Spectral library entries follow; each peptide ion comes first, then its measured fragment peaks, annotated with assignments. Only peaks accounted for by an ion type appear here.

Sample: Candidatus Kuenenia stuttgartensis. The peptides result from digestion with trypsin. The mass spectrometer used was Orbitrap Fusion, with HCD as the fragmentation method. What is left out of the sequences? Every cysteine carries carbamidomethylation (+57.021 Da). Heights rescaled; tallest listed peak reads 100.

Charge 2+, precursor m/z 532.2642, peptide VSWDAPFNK
129.103;14% <y1-H2O>
147.114;6% <y1>
159.093;67% <Imm-W>
159.114;43% <a2>
187.109;28% <b2>
244.130;6% <y2-NH3>
245.130;6% <int PF>
246.125;20% <int SW-CO>
261.157;24% <y2>
274.120;17% <int SW>
302.115;12% <int WD>
359.173;16% <int PFN>
389.147;15% <int SWD>
408.226;8% <y3>
430.702;41% <y7-NH3^2+>
487.269;6% <y4-H2O>
488.253;13% <y4-NH3>
505.279;100% <y4>
576.317;69% <y5>
691.344;83% <y6>
877.424;51% <y7>
946.446;6% <y8-H2O>
964.457;54% <y8>
Reliability: high